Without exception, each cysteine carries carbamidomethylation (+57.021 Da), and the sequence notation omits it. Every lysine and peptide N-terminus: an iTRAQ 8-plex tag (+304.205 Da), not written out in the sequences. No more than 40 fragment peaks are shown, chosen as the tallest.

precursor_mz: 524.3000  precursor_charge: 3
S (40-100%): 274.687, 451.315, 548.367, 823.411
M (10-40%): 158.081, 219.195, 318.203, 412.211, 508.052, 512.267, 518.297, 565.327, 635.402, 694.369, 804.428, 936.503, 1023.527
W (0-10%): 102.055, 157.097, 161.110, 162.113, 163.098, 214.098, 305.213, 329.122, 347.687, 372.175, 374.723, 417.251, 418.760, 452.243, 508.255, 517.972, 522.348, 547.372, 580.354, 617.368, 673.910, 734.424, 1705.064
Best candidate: M(ox)IQ(deam)ELSPK (confidence 99%)
Theoretical neutral mass: 1569.8898 Da; Explained intensity: 66%; Bonds covered: 7 of 7; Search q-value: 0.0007; Protein's organism: Phaeodactylum tricornutum; Order not shown by the fragments: none
Annotated peaks: 451.315 (y1); 548.367 (y2); 274.687 (y2 2+); 635.402 (y3); 318.203 (y3 2+); 452.243 (b1); 565.327 (b2); 694.369 (b3); 823.411 (b4); 936.503 (b5); 1023.527 (b6); 518.297 (p-H2O 3+); 372.175 (int. IQ(deam)E); 102.055 (Imm-E); 305.213 (whole tag)

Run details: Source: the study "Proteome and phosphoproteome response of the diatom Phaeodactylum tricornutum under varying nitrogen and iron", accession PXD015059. Biological source: Phaeodactylum tricornutum. Sample details: material: cells. Digest: trypsin. What were the spectra measured on? LTQ Orbitrap Velos.